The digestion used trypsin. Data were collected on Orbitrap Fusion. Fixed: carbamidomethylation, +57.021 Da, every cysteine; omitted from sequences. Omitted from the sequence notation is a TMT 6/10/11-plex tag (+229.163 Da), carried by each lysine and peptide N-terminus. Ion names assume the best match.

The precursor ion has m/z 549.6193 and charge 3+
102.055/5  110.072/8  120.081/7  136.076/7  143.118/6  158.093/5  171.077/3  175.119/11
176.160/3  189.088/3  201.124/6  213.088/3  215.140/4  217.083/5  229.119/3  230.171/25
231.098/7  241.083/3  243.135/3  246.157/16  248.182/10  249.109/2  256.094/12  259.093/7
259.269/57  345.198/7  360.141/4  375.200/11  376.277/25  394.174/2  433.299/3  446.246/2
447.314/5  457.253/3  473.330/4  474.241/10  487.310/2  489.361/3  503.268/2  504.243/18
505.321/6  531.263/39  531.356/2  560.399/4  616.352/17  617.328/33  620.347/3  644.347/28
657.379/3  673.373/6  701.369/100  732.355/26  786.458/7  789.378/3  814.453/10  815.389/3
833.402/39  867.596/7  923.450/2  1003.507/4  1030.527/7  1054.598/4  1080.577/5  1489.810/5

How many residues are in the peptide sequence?
It has 13 residues.

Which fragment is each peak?
immonium E 102.055
y1-NH3 158.093
y1 175.119
int. TD-CO 189.088
int. DL-CO 201.124
int. IT 215.140
int. TD 217.083
int. DL 229.119
intact tag 230.171
int. EE-CO 231.098
int. EE-H2O 241.083
int. LE 243.135
y2 246.157
int. EE 259.093
b1 345.198
y3 375.200
a2 446.246
b2 474.241
a3 503.268
y4 504.243
b3 531.263
a4 616.352
y5 617.328
b4 644.347
a5 673.373
b5 701.369
y6 732.355
a6 786.458
b6 814.453
y7-H2O 815.389
y7 833.402
y9 1003.507
b8 1030.527

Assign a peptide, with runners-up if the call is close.
1) DEGLGITDLEEAR [99%]